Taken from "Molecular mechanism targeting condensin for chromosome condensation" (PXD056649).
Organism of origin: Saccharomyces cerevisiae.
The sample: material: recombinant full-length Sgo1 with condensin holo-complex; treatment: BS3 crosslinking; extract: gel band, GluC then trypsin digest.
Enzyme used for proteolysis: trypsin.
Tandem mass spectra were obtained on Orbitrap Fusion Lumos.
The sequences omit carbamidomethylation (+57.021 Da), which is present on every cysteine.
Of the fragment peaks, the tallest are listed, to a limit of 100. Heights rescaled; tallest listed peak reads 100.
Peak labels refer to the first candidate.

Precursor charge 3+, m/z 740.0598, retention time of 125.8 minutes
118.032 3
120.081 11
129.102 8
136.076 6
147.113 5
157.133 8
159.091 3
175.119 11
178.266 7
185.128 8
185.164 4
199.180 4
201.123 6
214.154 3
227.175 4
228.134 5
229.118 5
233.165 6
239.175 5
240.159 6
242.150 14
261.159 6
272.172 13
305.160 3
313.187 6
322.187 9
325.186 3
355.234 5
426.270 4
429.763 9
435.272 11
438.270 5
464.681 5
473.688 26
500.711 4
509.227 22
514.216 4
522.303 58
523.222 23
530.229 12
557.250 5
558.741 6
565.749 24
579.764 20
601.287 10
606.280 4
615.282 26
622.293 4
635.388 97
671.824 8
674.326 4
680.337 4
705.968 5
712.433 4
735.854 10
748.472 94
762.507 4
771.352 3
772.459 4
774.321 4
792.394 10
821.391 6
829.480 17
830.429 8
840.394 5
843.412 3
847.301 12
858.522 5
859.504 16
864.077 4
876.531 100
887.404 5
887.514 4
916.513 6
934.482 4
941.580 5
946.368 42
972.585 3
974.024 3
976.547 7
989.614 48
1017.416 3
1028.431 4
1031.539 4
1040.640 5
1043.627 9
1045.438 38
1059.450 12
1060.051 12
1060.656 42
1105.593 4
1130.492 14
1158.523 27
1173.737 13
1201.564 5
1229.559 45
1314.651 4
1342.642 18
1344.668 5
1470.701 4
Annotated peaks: 175.12 y1, 322.19 y2, 435.27 y3, 522.30 y4, 635.39 y5, 748.47 y6, 876.53 y7, 989.61 y8, 1060.66 y9, 1173.74 y10, 916.51 y15++, 974.02 y16++, 1031.54 y17++, 1060.05 y18++, 946.37 b8, 473.69 b8++, 1045.44 b9, 523.22 b9++, 1158.52 b10, 579.76 b10++, 1229.56 b11, 615.28 b11++, 1342.64 b12, 671.82 b12++, 1470.70 b13, 735.85 b13++, 792.39 b14++, 305.16 y2-NH3, 858.52 y7-H2O, 859.50 y7-NH3, 429.76 y7-H2O++, 972.59 y8-NH3, 1043.63 y9-NH3, 464.68 b8-H2O++, 514.22 b9-H2O++, 606.28 b11-H2O++, 129.10 a2, 1201.56 a11, 1314.65 a12, 157.13 internal LA-CO, 185.13 internal LA, 199.18 internal LI-CO, 201.12 internal IS, 214.15 internal LQ-CO, 227.18 internal LI, 233.17 internal LF-CO, 242.15 internal LQ, 261.16 internal LF, 313.19 internal ALQ, 355.23 internal LQL, 426.27 internal LALQ, 120.08 imm. F
Best candidate: VGDDCRQDVLALQLISLFR 0.99
Modifications: only the fixed ones; Elemental formula: C96H160N28O30S; Calculated monoisotopic mass: 2217.1576 Da; Bonds covered: 15 of 18; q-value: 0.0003; Order not shown by the fragments: C5-D8